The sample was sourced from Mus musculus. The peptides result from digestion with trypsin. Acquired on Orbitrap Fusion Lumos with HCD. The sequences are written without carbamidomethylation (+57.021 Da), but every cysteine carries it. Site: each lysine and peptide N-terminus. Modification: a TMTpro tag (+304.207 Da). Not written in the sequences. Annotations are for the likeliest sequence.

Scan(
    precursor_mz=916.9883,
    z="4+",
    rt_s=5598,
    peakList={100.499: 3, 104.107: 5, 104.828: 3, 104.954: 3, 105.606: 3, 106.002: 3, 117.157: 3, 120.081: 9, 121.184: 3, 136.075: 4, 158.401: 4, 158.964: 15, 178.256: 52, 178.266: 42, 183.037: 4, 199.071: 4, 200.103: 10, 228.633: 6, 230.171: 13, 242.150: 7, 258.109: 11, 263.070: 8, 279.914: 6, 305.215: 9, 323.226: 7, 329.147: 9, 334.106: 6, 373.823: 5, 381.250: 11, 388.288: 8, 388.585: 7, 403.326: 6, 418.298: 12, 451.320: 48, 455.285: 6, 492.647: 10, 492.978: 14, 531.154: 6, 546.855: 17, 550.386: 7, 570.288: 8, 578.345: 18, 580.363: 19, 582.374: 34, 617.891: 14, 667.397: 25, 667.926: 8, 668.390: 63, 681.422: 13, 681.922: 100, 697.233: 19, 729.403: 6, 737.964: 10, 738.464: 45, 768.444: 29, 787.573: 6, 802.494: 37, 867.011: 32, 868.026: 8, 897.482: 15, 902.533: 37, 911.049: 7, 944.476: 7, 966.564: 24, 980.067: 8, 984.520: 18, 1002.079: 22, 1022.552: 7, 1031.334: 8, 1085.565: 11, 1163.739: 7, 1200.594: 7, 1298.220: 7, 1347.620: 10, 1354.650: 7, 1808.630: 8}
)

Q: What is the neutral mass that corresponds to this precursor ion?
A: 3663.924 Da, obtained as 4 × (m/z − 1.00728).

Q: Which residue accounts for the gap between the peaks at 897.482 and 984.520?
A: The peaks are 87.038 apart, matching serine (S) with residue mass 87.032.

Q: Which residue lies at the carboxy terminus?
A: K, that is, lysine.

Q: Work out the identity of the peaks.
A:
mz,ion
451.320,y1 +K
580.363,y2 +E
667.397,y3 +S
768.444,y4 +T
897.482,y5 +E
984.520,y6 +S
1085.565,y7 +T
1200.594,y8 +D
1347.620,y9 +M(ox)
546.855,b4^2
1163.739,b5 +A
582.374,b5^2
617.891,b6^2 +A
681.922,b7^2 +Q
738.464,b8^2 +I
802.494,b9^2 +Q
867.011,b10^2 +E
902.533,b11^2 +A
966.564,b12^2 +Q
1002.079,b13^2 +A
200.103,int. AQ
242.150,int. QL
258.109,int. QE
263.070,int. M(ox)D
329.147,int. QEA
334.106,int. AM(ox)D
305.215,tag ion

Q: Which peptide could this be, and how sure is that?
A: KNQLAAQIQEAQAMLAM(ox)DTSETSEK
Assignment confidence: strong, 90%
Could also be: KNQLAAQIQEAQAM(ox)LAMDTSETSEK - very weak, 10%
Same sequence; the site is what is uncertain.

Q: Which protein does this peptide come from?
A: Laminin subunit alpha-5 (Lama5, Q61001), residues 2606 to 2630.

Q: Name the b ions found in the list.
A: b4, b5, b6, b7, b8, b9, b10, b11, b12 and b13.

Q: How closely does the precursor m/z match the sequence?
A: Error in ppm: -0.8 (calculated m/z 916.9890).

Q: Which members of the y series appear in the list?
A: y1, y2, y3, y4, y5, y6, y7, y8 and y9.